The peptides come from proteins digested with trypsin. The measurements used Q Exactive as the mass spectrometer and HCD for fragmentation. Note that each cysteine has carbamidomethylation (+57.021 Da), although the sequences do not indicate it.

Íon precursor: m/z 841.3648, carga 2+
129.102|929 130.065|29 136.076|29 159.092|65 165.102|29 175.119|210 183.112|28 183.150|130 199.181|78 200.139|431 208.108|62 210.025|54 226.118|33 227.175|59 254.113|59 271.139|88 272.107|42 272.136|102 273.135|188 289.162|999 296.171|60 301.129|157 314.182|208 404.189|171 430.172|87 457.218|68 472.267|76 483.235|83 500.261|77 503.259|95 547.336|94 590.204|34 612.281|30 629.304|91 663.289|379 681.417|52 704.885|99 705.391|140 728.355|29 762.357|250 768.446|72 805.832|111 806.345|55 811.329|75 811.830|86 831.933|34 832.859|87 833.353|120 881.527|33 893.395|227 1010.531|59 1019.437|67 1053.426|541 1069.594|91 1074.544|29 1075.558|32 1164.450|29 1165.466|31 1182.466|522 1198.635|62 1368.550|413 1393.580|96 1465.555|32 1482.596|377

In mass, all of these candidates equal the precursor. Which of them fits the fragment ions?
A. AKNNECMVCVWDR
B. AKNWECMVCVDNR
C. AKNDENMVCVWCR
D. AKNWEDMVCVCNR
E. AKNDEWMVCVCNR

Answer: B
Matching the b and y ions to the spectrum gives 6 for A, 17 for B, 6 for C, 13 for D and 9 for E.

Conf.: 99%
Assigned peaks:
175.119: y1
289.162: y2
404.189: y3
503.259: y4
663.289: y5
762.357: y6
893.395: y7
1053.426: y8
1182.466: y9
1368.550: y10
1482.596: y11
200.139: b2
314.182: b3
500.261: b4
629.304: b5
1019.437: b8
1393.580: b11
272.136: y2-NH3
1164.450: y9-H2O
1465.555: y11-NH3
183.112: b2-NH3
296.171: b3-H2O
483.235: b4-NH3
612.281: b5-NH3
472.267: a4
832.859: prec-NH3++
273.135: internal NW-CO
301.129: internal NW
430.172: internal NWE
590.204: internal NWEC
159.092: Imm-W